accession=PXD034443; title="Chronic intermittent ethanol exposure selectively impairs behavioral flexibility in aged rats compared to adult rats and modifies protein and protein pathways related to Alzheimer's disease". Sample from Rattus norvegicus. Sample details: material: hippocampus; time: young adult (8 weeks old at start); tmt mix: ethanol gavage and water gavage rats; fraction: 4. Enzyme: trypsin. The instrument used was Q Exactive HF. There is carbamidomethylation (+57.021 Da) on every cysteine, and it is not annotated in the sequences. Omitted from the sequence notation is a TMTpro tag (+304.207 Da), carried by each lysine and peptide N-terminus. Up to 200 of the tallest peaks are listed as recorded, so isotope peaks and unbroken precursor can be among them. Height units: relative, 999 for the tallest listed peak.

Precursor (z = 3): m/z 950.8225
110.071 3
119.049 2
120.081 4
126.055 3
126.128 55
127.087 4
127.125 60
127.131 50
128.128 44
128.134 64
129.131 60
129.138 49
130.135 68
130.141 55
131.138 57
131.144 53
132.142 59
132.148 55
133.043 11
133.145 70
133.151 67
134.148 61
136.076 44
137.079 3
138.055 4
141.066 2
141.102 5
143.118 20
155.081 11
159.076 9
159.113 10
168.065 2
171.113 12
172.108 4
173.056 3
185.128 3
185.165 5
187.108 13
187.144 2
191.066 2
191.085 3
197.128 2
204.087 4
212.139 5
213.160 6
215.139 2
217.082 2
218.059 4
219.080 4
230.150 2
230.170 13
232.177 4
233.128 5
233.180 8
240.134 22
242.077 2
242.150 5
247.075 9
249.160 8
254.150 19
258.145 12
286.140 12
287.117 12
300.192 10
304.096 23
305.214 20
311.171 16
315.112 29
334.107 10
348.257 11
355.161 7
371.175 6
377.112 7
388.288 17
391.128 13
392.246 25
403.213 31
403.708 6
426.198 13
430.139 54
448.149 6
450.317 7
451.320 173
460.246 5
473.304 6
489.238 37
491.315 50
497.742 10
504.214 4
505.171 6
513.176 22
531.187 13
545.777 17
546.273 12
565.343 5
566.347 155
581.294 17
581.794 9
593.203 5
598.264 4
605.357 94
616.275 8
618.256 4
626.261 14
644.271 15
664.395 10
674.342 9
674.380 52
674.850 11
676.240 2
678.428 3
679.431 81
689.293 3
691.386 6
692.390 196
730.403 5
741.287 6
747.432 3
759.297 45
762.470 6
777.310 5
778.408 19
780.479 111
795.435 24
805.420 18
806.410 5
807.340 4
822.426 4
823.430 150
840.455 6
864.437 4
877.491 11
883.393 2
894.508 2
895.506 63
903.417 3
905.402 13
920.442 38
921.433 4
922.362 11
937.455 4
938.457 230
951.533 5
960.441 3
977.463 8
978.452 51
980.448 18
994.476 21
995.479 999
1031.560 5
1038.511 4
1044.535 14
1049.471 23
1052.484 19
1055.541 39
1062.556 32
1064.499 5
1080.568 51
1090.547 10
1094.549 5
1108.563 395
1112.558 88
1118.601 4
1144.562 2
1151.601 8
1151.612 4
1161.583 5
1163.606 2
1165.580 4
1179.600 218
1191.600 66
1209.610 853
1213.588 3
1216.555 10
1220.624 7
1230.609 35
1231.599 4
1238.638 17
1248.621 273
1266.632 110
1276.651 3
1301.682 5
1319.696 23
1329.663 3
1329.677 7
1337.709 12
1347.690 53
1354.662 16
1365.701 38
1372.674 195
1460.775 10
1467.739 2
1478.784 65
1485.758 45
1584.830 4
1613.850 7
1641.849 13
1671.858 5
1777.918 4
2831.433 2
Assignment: SVNSMDGLASVLYPGCDTLDK
Chance of being right: 0.99
Mods: only the fixed ones
Chemical formula: C110[13C]14H202N26[15N]4O41S2
Calculated monoisotopic mass: 2849.4436 Da
Mass error: +0.7 ppm
Cleavages seen: 20 of 20
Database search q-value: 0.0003
Protein match: Fatty acid CoA ligase Acsl3 (Acsl3, Q63151)
Position in protein: 70-90
Organism: Rattus norvegicus
Measured neutral mass: 2849.446 Da
Annotation: reporter 126.128; int. PG-CO 127.087; reporter 127.125; reporter 127.131; reporter 128.128; reporter 128.134; reporter 129.131; reporter 129.138; reporter 130.135; reporter 130.141; reporter 131.138; reporter 131.144; reporter 132.142; reporter 132.148; C(cam) immonium 133.043; reporter 133.145; reporter 133.151; reporter 134.148; Y immonium 136.076; Y immonium isotope 137.079; int. AS-H2O 141.066; int. GL-CO 143.118; int. PG 155.081; int. AS 159.076; int. SV-CO 159.113; int. GL 171.113; int. DG 173.056; int. LA 185.128; int. VL-CO 185.165; int. SV 187.108; int. TL-CO 187.144; int. SM-CO 191.085; int. TL-H2O 197.128; int. VL 213.160; int. TL 215.139; int. DT 217.082; int. GC 218.059; int. SM 219.080; int. ASV-H2O 240.134; int. GLA 242.150; int. MD 247.075; int. ASV 258.145; int. DGL 286.140; int. SVL 300.192; int. MDG 304.096; cleaved tag 305.214; int. PGC 315.112; int. SMD 334.107; int. CDT 377.112; int. SMDG 391.128; b1 392.246; int. PGCD 430.139; int. NSMD 448.149; y1 451.320; b2-H2O 473.304; b2 491.315; int. PGCDT 531.187; y2 566.347; b3 605.357; int. PGCDTL 644.271; a4 664.395; b4-H2O 674.380; y3 679.431; b4 692.390; y4-H2O 762.470; y4 780.479; a5 795.435; b5-H2O 805.420; b5-NH3 806.410; b5 823.430; y5-H2O 877.491; y5 895.506; b6-H2O 920.442; b6-NH3 921.433; b6 938.457; b7-H2O 977.463; b7-NH3 978.452; b7 995.479; y6-NH3 1038.511; y6 1055.541; a8 1080.568; b8-H2O 1090.547; y7-H2O 1094.549; b8 1108.563; y7 1112.558; a9 1151.601; b9-H2O 1161.583; b9 1179.600; y8-H2O 1191.600; y8 1209.610; a10 1238.638; b10-H2O 1248.621; b10 1266.632; a11 1337.709; b11-H2O 1347.690; y9-H2O 1354.662; b11 1365.701; y9 1372.674; b12-H2O 1460.775; y10-H2O 1467.739; b12 1478.784; y10 1485.758; y11 1584.830; a13 1613.850; b13 1641.849; y12 1671.858; b15-H2O 1777.918